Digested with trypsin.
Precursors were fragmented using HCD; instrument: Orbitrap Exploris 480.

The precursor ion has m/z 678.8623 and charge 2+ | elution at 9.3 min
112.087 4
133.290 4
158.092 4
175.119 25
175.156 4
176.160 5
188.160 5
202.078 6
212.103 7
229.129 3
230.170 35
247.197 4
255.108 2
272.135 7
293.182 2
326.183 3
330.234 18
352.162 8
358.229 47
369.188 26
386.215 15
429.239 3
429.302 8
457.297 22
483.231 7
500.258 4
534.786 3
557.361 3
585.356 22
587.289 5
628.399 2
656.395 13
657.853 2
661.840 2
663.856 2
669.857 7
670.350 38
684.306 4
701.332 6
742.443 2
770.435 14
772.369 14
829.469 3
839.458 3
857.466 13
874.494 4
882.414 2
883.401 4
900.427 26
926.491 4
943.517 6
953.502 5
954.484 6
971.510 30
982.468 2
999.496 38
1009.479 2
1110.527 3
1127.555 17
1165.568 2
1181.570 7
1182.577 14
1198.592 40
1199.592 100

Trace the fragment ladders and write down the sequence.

Precursor m/z 678.8623, charge 2+, neutral mass 1355.710 Da.

We read the y series from the C-terminus, starting from water plus a proton (19.018):
y1 175.119: +156.101 = R
y3 386.215: +211.096 = a gap, perhaps N + P
y4 500.258: +114.043 = N
y5 587.289: +87.031 = S
y6 701.332: +114.043 = N
y7 772.369: +71.037 = A
y8 900.427: +128.058 = Q
y9 999.496: +99.069 = V
Going from the last y ion to the whole peptide (MH+): 357.22 = Q with the terminal +229.16

b series, read from the N-terminus, beginning at a proton (1.007):
b1 358.229: +357.222 = Q with the terminal +229.16
b2 457.297: +99.068 = V
b3 585.356: +128.059 = Q
b4 656.395: +71.039 = A
b5 770.435: +114.040 = N
b6 857.466: +87.031 = S
b7 971.510: +114.044 = N
The whole peptide (MH+ - H2O) lies 367.20 above the last b ion, matching a stretch of undetermined residues

From these steps alone: [TMT6plex]-QVQANSN(211.096 Da)R.

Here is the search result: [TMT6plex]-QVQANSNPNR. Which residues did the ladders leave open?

- PN: calculated 211.096, observed 211.096
Calculated mass 1355.711 Da; observed 1355.710 Da.

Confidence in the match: 0.99
Assignments: 112.09 Imm-R-NH3, 158.09 y1-NH3+, 175.12 y1+, 212.10 int(NP), 230.17 cleaved tag, 272.14 y2-NH3+, 330.23 a1+, 358.23 b1+, 369.19 y3-NH3+, 386.22 y3+, 429.30 a2+, 457.30 b2+, 483.23 y4-NH3+, 500.26 y4+, 557.36 a3+, 585.36 b3+, 587.29 y5+, 628.40 a4+, 656.40 b4+, 669.86 precursor-H2O++, 670.35 precursor-NH3++, 684.31 y6-NH3+, 701.33 y6+, 742.44 a5+, 770.44 b5+, 772.37 y7+, 829.47 a6+, 839.46 b6-H2O+, 857.47 b6+, 882.41 y8-H2O+, 883.40 y8-NH3+, 900.43 y8+, 943.52 a7+, 953.50 b7-H2O+, 954.48 b7-NH3+, 971.51 b7+, 982.47 y9-NH3+, 999.50 y9+